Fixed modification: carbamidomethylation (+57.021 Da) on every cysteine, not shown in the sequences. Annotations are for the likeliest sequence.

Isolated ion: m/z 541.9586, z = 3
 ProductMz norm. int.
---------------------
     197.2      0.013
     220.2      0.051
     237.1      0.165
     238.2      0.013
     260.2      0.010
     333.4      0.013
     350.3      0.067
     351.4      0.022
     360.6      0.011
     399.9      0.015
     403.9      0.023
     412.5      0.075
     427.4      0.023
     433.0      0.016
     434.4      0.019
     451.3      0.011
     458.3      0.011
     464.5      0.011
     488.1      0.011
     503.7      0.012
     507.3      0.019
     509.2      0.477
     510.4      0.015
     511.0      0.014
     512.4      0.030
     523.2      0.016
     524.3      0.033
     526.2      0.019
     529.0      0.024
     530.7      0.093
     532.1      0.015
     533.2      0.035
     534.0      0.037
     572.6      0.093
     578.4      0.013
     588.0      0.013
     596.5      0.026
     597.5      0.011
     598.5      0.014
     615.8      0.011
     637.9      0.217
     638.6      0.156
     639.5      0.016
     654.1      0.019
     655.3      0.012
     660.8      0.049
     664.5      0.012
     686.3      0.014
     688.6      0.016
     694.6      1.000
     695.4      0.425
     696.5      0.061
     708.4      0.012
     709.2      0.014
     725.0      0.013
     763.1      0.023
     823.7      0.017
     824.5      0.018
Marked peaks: {"y9^2": 529.0, "y10^2": 572.6, "y11^2": 637.9, "y12^2": 694.6, "y13^2": 763.1, "y13^3": 509.2, "b2": 237.1, "b3": 350.3, "b7^2": 427.4, "b3+i": 351.4}
Proposed sequence: VHLMSERPSVEALR
ID confidence: 0.99
Mods: none; Molecular formula: C69H118N22O21S; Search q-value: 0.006; Measured neutral mass: 1622.854 Da; Order taken from the database: E6-R7, P8-R14

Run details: Species: Trypanosoma brucei brucei TREU927. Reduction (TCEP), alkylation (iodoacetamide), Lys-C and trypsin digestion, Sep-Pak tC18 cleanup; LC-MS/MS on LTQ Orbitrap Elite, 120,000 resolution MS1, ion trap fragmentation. Sample details: strain: TREU927; material: affinity-purified mitoribosomal small subunit assembly intermediate. The peptides result from digestion with trypsin. Measured on LTQ Orbitrap Elite. Fragment masses are of low resolution, good to about 0.5 m/z.